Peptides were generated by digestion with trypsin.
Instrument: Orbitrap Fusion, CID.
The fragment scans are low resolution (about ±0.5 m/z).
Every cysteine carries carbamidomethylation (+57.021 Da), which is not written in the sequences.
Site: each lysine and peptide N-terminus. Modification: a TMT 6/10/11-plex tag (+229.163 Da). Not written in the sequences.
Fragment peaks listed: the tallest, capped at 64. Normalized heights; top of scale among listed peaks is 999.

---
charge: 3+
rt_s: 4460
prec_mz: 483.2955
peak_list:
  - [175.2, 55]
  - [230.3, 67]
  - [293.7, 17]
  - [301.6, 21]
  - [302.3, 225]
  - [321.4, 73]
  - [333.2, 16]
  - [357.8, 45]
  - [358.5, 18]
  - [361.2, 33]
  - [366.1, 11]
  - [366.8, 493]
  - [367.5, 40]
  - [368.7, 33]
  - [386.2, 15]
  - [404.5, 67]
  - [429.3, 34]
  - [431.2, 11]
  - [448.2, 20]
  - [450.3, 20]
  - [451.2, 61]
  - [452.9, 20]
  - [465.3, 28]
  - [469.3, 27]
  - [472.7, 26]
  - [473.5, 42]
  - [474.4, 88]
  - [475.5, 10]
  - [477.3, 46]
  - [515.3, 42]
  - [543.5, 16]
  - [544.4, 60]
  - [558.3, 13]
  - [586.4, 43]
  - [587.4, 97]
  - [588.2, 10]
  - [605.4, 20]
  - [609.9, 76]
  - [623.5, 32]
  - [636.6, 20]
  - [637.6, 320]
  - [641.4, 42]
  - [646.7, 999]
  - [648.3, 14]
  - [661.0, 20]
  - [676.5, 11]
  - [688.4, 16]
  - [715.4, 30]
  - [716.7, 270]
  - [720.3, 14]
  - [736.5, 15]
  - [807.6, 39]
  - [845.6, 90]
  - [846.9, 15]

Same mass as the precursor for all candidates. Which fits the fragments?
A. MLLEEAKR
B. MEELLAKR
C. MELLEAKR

A
b and y ions matched in the spectrum: 11 for A, 8 for B and 8 for C.

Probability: 0.99
Fragment ions: 175.2 [y1] | 302.3 [y3(2+)] | 361.2 [b1] | 366.8 [y4(2+)] | 474.4 [b2] | 475.5 [b2 isotope] | 544.4 [y7(2+)] | 587.4 [b3] | 588.2 [b3 isotope] | 637.6 [b7(2+)] | 716.7 [b4] | 845.6 [b5]